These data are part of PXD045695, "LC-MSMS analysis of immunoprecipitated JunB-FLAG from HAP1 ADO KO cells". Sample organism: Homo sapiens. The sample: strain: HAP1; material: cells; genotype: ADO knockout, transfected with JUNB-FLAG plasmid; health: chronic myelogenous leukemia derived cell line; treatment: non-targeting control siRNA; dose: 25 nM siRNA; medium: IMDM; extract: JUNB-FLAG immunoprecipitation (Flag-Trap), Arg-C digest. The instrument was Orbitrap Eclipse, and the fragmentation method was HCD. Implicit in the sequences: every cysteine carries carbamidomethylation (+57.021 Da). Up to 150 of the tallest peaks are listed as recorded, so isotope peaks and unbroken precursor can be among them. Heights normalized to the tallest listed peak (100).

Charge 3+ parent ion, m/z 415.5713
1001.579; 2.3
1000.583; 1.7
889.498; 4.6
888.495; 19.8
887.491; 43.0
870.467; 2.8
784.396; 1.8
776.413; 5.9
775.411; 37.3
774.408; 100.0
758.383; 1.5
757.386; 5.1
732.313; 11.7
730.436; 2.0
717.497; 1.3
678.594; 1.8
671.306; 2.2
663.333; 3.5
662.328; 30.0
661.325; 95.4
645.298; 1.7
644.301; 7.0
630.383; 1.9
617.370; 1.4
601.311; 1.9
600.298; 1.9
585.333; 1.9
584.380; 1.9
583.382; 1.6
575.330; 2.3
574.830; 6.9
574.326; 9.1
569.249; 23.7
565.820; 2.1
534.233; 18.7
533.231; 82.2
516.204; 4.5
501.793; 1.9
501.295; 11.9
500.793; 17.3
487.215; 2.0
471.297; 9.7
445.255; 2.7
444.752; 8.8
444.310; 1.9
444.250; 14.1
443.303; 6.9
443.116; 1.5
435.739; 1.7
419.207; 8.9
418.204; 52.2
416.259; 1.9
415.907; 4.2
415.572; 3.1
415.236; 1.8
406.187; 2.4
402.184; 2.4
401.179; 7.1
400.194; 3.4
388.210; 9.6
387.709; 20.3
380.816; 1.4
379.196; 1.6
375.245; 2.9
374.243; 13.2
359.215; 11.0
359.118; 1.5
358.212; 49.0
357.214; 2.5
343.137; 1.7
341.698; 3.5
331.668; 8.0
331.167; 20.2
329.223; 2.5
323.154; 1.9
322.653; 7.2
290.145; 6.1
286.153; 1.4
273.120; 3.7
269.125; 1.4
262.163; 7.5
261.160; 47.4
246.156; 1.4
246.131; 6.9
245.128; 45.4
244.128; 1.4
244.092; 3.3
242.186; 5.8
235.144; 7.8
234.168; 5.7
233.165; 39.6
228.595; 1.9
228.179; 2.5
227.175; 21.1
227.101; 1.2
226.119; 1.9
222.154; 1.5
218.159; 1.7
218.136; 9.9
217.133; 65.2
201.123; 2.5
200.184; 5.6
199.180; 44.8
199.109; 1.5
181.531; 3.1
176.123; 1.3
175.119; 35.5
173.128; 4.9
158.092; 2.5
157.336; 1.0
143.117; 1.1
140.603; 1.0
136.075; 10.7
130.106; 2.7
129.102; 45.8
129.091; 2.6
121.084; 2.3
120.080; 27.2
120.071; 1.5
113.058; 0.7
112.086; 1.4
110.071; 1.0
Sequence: PFLIIKDQDR, probability 90%
Mods: none | Chemical formula: C57H93N15O16 | Mass error: -0.3 ppm | Intensity explained: 87% | Stretches of unproven order: none
Identified fragments: y1 = 175.119, y2 = 290.145, y3 = 418.204, y4 = 533.231, y5 = 661.325, y5++ = 331.167, y6 = 774.408, y6++ = 387.709, y7 = 887.491, y7++ = 444.250, y8 = 1000.583, y8++ = 500.793, y9++ = 574.326, b2 = 245.128, b3 = 358.212, b4 = 471.297, b5 = 584.380, y1-NH3 = 158.092, y2-NH3 = 273.120, y3-H2O = 400.194, y3-NH3 = 401.179, y4-NH3 = 516.204, y5-NH3 = 644.301, y5-NH3++ = 322.653, y6-NH3 = 757.386, y6-NH3++ = 379.196, y7-NH3 = 870.467, y7-NH3++ = 435.739, a2 = 217.133, a4 = 443.303, precursor+++ = 415.572, internal-LI-CO = 199.180, internal-LI = 227.175, internal-FL-CO = 233.165, internal-IK = 242.186, internal-DQ = 244.092, internal-KD = 244.128, internal-FL = 261.160, internal-IKD = 357.214, internal-DQD = 359.118, internal-FLI = 374.243, internal-KDQD = 487.215, immonium R-NH3 = 112.086, immonium F = 120.080, immonium F iso1 = 121.084, y1 iso1 = 176.123, internal-LI-CO iso1 = 200.184, a2 iso1 = 218.136, internal-LI iso1 = 228.179, internal-FL-CO iso1 = 234.168, b2 iso1 = 246.131, internal-FL iso1 = 262.163, y5-NH3++ iso1 = 323.154, y5++ iso1 = 331.668, b3 iso1 = 359.215, internal-FLI iso1 = 375.245, y6++ iso1 = 388.210, y3-NH3 iso1 = 402.184, precursor+++ iso1 = 415.907, y3 iso1 = 419.207, a4 iso1 = 444.310, y7++ iso1 = 444.752, y7++ iso2 = 445.255, y8++ iso1 = 501.295, y8++ iso2 = 501.793, y4 iso1 = 534.233, y9++ iso1 = 574.830, y9++ iso2 = 575.330, y5 iso1 = 662.328, y5 iso2 = 663.333, y6-NH3 iso1 = 758.383, y6 iso1 = 775.411, y6 iso2 = 776.413, y7 iso1 = 888.495, y7 iso2 = 889.498